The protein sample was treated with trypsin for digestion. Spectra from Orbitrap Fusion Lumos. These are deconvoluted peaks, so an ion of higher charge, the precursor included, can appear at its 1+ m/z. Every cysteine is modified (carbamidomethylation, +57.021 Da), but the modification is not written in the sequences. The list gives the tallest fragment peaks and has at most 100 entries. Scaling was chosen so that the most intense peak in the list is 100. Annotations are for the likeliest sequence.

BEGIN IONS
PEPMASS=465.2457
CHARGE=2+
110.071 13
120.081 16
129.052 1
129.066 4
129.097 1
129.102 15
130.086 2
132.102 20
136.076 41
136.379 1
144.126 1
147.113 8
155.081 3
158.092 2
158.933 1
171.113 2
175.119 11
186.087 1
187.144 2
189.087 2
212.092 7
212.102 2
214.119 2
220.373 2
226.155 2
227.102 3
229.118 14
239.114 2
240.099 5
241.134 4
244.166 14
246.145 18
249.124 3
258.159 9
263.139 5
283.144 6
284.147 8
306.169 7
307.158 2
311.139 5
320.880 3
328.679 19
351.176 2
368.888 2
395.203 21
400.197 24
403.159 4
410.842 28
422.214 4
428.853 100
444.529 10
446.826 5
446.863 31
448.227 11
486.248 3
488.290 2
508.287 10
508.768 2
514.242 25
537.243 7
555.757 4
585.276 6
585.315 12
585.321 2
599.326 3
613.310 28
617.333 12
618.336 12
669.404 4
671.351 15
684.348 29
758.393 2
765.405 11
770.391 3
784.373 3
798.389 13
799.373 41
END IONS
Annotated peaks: 132.10 -> y1 | 246.15 -> y2 | 263.14 -> b2 | 400.20 -> b3 | 514.24 -> b4 | 613.31 -> b5 | 307.16 -> b5^2 | 684.35 -> b6 | 798.39 -> b7 | 229.12 -> y2-17 | 486.25 -> a4 | 585.32 -> a5 | 770.39 -> a7 | 351.18 -> internal HNV | 422.21 -> internal HNVA | 110.07 -> imm(H) | 136.08 -> imm(Y)
Top candidate: VYHNVANL, probability 0.98
PTMs: none; Molecular formula: C42H64N12O12; Precursor error: +0.2 ppm; Matched intensity: 33%; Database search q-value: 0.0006; Stretches of unproven order: V1-Y2